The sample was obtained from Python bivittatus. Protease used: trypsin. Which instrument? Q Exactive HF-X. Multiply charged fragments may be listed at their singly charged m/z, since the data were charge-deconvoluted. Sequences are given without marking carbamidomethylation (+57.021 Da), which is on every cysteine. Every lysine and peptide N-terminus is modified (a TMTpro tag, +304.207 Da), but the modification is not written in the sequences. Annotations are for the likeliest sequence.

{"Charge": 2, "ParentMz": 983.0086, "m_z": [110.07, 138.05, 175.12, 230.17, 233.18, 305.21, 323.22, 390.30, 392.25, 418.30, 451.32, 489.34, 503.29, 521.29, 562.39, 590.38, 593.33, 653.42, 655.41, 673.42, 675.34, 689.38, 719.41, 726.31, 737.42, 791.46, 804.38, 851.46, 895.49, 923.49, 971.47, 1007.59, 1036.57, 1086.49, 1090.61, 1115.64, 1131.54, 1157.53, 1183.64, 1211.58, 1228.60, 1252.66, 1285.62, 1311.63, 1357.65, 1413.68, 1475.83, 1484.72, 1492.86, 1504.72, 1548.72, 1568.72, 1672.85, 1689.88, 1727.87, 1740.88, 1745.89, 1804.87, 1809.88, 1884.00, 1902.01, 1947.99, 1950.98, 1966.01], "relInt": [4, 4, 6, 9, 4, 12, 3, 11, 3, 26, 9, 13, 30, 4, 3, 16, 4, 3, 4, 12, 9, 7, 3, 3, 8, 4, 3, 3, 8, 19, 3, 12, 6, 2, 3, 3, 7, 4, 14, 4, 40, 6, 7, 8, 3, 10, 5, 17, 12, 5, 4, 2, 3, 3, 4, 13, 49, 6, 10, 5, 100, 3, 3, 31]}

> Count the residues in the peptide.
Number of residues: 16.

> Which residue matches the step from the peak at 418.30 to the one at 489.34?
Taking the difference yields 71.04, in agreement with alanine (A), residue mass 71.04.

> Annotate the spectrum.
ion	m/z
y1	175.12
y5	503.29
y7	675.34
y8	804.38
y11	1131.54
y12	1228.60
b1	418.30
b2	489.34
b3	590.38
b4	737.42
y12-NH3	1211.58
y13-CH4SO	1311.63
b4-CH4SO	673.42
b4-H2O	719.41
a1	390.30
a3	562.39
whole tag	305.21

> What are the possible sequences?
LATM(+15.99)PPMVEGDGLASR, probability 99%

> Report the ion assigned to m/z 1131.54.
m/z: 1131.54 | Ion: y11 | Description: the last 11 residues (PMVEGDGLASR), charge 1+

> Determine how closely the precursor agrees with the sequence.
Taking 983.0089 as the calculated m/z, the error equals -0.3 ppm.

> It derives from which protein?
Ankyrin-2 isoform X1 (LOC103063352, A0A9F5IYP6), residues 650 to 665.